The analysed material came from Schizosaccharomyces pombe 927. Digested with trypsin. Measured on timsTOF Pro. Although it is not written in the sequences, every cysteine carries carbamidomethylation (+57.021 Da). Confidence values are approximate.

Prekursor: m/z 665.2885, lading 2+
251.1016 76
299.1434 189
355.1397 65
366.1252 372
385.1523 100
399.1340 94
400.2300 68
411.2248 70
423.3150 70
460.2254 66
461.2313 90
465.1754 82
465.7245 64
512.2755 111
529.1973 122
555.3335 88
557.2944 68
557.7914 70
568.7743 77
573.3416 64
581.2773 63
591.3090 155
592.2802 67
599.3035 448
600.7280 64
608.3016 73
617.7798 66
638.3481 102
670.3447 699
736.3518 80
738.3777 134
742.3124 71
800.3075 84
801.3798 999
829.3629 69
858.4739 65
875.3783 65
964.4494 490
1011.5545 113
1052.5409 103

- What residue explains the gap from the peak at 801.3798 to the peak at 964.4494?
  Gap: 163.0696 | Match: tyrosine (Y) | Residue mass: 163.0633

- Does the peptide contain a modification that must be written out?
  Nope.

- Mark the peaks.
  366.1252 is b3 | 411.2248 is y3 | 512.2755 is y4 | 529.1973 is b4 | 599.3035 is y5 | 670.3447 is y6 | 800.3075 is b7-H2O | 801.3798 is y7 | 964.4494 is y8

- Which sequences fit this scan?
  SDYYMASTYTK - 0.99